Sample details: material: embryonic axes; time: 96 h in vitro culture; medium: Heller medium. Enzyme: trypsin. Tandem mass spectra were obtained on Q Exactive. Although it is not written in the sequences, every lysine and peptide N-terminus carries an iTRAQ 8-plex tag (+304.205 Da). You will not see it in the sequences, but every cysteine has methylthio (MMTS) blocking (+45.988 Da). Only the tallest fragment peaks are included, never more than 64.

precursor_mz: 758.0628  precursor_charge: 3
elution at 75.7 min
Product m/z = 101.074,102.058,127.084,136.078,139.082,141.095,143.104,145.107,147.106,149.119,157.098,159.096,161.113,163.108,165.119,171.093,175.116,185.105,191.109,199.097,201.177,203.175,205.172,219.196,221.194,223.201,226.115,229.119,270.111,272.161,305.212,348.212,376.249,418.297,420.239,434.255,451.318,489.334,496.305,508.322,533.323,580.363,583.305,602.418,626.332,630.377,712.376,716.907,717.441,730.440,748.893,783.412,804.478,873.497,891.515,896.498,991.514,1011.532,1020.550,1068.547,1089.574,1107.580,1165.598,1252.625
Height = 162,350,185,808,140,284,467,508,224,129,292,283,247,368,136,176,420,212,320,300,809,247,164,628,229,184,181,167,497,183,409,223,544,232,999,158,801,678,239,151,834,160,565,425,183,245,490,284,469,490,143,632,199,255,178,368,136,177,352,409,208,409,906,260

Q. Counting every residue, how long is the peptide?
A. Its length is 19 residues.

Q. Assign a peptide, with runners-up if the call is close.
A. ALIDSSESPGDLASEHAIR, 99%

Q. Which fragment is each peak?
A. y(1)+ 175.116; y(4)+ 496.305; y(6)+ 712.376; y(7)+ 783.412; y(8)+ 896.498; y(9)+ 1011.532; y(10)+ 1068.547; y(11)+ 1165.598; y(11)++ 583.305; y(12)+ 1252.625; b(1)+ 376.249; b(2)+ 489.334; b(3)+ 602.418; b(4)+ 717.441; b(5)+ 804.478; b(6)+ 891.515; b(7)+ 1020.550; b(8)+ 1107.580; b(6)-H2O+ 873.497; b(8)-H2O+ 1089.574; internal PGD 270.111; internal LAS 272.161; whole tag 305.212

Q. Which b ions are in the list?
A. b1, b2, b3, b4, b5, b6, b7 and b8.

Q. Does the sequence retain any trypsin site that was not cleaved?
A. No site was missed.

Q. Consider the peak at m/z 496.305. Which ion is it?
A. The peak at m/z 496.305 comes from y(4)+, that is, the last 4 residues (HAIR), charge 1+.

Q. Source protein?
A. aspartyl aminopeptidase (Lalb_Chr02g0151721, A0A6A4QY07, Lupinus albus), residues 331 to 349.